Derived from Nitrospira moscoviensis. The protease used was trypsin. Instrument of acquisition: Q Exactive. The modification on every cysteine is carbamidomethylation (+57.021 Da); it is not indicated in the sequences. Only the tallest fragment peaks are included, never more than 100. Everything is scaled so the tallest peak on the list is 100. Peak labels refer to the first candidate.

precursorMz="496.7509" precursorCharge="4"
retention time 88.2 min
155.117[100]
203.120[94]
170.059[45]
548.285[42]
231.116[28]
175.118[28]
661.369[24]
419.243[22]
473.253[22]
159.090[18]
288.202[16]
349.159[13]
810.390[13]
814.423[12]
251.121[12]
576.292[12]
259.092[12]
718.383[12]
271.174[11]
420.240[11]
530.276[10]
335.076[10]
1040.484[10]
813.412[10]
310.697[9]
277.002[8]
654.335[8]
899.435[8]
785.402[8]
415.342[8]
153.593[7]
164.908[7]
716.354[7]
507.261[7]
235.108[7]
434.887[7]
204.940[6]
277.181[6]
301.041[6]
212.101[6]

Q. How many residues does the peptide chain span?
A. 17 amino acid residues.

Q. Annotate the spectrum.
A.
- y1 +R, 175.118
- y2 +I, 288.202
- y3 +M, 419.243
- y4 +E, 548.285
- y5 +L, 661.369
- y13+++, 507.261
- b2 +VM, 231.116
- b10, 1040.484
- y2-NH3, 271.174
- y4-H2O, 530.276
- a2, 203.120
- internal-PN, 212.101
- internal-FS, 235.108
- internal-PNH, 349.159
- imm. W, 159.090

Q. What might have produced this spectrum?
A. VMFSPNHVGAPWLEMIR (0.99)

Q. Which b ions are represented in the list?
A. b2 and b10.

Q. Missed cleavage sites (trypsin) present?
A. None.

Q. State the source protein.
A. Plastocyanin-like domain-containing protein (NITMOv2_3660, A0A0K2GHG0), residues 686 to 702.

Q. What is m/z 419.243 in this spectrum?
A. The ion at m/z 419.243 is y3, corresponding to the last 3 residues (MIR), charge 1+.